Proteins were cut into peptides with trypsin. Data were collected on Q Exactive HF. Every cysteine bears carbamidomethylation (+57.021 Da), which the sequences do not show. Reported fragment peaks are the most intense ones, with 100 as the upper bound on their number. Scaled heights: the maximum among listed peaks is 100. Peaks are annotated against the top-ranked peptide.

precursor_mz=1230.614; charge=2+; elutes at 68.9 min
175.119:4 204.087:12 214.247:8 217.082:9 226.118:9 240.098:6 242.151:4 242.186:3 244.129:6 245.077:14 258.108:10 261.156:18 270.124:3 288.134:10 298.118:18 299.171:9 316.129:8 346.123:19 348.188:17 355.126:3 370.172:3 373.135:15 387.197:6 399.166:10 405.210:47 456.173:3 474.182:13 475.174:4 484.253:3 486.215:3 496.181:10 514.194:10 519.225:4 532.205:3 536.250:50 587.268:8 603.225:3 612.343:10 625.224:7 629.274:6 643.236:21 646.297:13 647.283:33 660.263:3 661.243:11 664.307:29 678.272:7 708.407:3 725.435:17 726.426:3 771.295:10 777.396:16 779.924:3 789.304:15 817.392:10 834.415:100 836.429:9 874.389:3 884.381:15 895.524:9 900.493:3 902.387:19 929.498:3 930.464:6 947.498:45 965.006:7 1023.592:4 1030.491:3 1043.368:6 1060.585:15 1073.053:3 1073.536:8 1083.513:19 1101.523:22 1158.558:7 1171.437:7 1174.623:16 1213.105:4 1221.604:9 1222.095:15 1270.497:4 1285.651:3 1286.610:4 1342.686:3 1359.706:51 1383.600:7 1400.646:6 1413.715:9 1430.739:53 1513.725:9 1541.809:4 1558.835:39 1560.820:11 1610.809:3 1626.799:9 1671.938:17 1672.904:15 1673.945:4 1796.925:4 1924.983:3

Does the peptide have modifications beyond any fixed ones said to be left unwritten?
No, there is none to report.

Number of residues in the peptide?
It contains 22 residues.

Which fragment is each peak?
261.156 -> y2 | 348.188 -> y3 | 405.210 -> y4 | 536.250 -> y5 | 664.307 -> y6 | 777.396 -> y7 | 834.415 -> y8 | 947.498 -> y9 | 1060.585 -> y10 | 1174.623 -> y11 | 1359.706 -> y13 | 1430.739 -> y14 | 1558.835 -> y15 | 779.924 -> y15^2 | 1671.938 -> y16 | 900.493 -> y17^2 | 965.006 -> y18^2 | 1073.053 -> y20^2 | 316.129 -> b2 | 532.205 -> b4 | 661.243 -> b5 | 789.304 -> b6 | 902.387 -> b7 | 1030.491 -> b8 | 1101.523 -> b9 | 1158.558 -> b10 | 1286.610 -> b11 | 1400.646 -> b12 | 1513.725 -> b13 | 1626.799 -> b14 | 1796.925 -> b16 | 1924.983 -> b17 | 244.129 -> y2-17 | 387.197 -> y4-18 | 519.225 -> y5-17 | 646.297 -> y6-18 | 647.283 -> y6-17 | 817.392 -> y8-17 | 929.498 -> y9-18 | 930.464 -> y9-17 | 1285.651 -> y12-17 | 1342.686 -> y13-17 | 1413.715 -> y14-17 | 1541.809 -> y15-17 | 298.118 -> b2-18 | 399.166 -> b3-18 | 514.194 -> b4-18 | 643.236 -> b5-18 | 771.295 -> b6-18 | 884.381 -> b7-18 | 1083.513 -> b9-18 | 1383.600 -> b12-17 | 288.134 -> a2 | 874.389 -> a7 | 1221.604 -> parent-18^2 | 1222.095 -> parent-17^2 | 217.082 -> int TD | 240.098 -> int EQ-18 | 242.151 -> int QL | 242.186 -> int LK | 245.077 -> int DE | 258.108 -> int EQ | 299.171 -> int GLQ | 346.123 -> int TDE | 355.126 -> int DEQ-18 | 373.135 -> int DEQ | 474.182 -> int TDEQ

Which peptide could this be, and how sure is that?
EWTDEQLKAGQNIIGLQMGSNK 99%

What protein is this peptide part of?
Transgelin (DPMN_050046, A0A9D4CG07), residues 154 to 175.

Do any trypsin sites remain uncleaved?
Cleavage did not occur after K8; the total is 1.